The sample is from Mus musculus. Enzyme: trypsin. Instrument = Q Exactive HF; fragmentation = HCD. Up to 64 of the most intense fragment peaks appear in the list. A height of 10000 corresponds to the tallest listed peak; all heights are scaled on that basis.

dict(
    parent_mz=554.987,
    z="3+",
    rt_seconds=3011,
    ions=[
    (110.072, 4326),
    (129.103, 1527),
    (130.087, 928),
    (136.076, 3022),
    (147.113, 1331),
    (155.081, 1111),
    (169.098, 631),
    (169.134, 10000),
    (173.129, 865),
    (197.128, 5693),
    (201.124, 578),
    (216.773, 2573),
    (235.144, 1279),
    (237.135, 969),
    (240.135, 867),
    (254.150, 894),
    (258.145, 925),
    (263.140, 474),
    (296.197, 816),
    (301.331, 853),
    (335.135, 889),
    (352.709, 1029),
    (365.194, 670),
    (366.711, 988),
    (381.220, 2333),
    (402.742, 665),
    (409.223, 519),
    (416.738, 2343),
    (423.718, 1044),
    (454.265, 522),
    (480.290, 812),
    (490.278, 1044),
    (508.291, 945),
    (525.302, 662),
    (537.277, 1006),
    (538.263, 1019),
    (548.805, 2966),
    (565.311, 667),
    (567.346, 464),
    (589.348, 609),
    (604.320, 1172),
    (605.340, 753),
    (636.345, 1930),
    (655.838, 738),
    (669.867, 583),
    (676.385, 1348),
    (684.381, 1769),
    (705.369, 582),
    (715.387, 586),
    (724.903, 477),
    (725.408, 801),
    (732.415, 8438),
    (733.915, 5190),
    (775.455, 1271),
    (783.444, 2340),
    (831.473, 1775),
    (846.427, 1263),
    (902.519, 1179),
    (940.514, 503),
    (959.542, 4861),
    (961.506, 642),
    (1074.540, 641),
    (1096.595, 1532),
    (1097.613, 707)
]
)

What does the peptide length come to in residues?
Its length is 16 residues.

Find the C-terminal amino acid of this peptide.
K, that is, lysine.

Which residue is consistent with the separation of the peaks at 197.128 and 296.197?
That is a gap of 99.069, so it matches valine (V) (residue mass 99.068).

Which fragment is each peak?
169.13 a2+ | 732.42 y6+ | 197.13 b2+ | 733.92 y14++ | 959.54 y9+ | 110.07 imm H | 548.81 y10++ | 416.74 b9++ | 783.44 y15++ | 381.22 b8++ | 684.38 y13++ | 1096.60 y10+ | 129.10 y1-H2O+ | 147.11 y1+ | 902.52 y8+ | 155.08 int. PG | 352.71 b7++ | 366.71 y6++ | 130.09 y1-NH3+ | 258.15 y2-NH3+ | 254.15 int. VPG | 296.20 b3+ | 725.41 y14-NH3++ | 605.34 y11++ | 365.19 int. HGAV | 715.39 y6-NH3+ | 454.27 b5+ | 724.90 y14-H2O++ | 567.35 b6+

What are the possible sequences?
* PVVSALHGAVPGRFQK: 99%

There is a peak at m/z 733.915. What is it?
You are looking at y14++ at m/z 733.915, which corresponds to the last 14 residues (VSALHGAVPGRFQK), charge 2+.

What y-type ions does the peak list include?
y1, y6, y8, y9, y10, y11, y13, y14 and y15.